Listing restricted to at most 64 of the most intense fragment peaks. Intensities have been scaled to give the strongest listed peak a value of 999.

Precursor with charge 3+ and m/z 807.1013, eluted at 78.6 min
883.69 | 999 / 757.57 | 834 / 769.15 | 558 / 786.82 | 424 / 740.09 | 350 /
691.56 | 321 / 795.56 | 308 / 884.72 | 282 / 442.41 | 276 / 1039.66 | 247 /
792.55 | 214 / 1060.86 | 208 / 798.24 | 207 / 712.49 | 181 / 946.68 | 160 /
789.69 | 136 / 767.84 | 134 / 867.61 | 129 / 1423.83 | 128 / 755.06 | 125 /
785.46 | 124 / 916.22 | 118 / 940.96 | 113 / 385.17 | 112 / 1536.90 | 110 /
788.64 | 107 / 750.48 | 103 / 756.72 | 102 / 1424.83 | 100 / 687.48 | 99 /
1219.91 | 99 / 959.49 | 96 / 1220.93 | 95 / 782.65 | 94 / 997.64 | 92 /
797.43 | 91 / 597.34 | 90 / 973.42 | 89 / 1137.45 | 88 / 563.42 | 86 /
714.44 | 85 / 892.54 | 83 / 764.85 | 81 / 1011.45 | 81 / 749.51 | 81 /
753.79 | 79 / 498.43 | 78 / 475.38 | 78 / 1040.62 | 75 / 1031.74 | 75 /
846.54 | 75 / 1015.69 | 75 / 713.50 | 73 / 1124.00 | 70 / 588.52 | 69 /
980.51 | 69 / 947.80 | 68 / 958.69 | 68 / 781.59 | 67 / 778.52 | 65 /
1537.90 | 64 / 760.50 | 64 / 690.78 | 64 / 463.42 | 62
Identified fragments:
- y5, 475.38
- y6, 588.52
- y7, 687.48
- y8, 786.82
- y9, 883.69
- y9++, 442.41
- y15++, 764.85
- y19++, 1011.45
- b7, 892.54
- b8, 1039.66
- b12, 1423.83
- b13, 1536.90
- b13++, 769.15
- b17++, 973.42
- b21++, 1137.45
- y18-H2O++, 958.69
- b12++ or y20+++, 712.49
- y9 13C, 884.72
- b8 13C, 1040.62
- b12 13C, 1424.83
- b13 13C, 1537.90
Candidates:
- [+43.0058]-ELLSKYDFPGDDIPVVIGSALK [80%]
Precursor neutral mass: 2418.282 Da

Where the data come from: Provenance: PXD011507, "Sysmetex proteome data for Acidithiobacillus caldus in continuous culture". Species of origin: Acidithiobacillus caldus. Conditions of this sample: strain: DSM 8584; genome: GCF_000175575.2; setting: axenic continuous culture, 38 °C; medium: Mackintosh basal salt medium with 5 mM potassium tetrathionate, pH 2.0. Proteins were digested with trypsin. MS2 spectra: CID, acquired on LTQ Orbitrap Elite. Fragment tolerance: 0.5 m/z.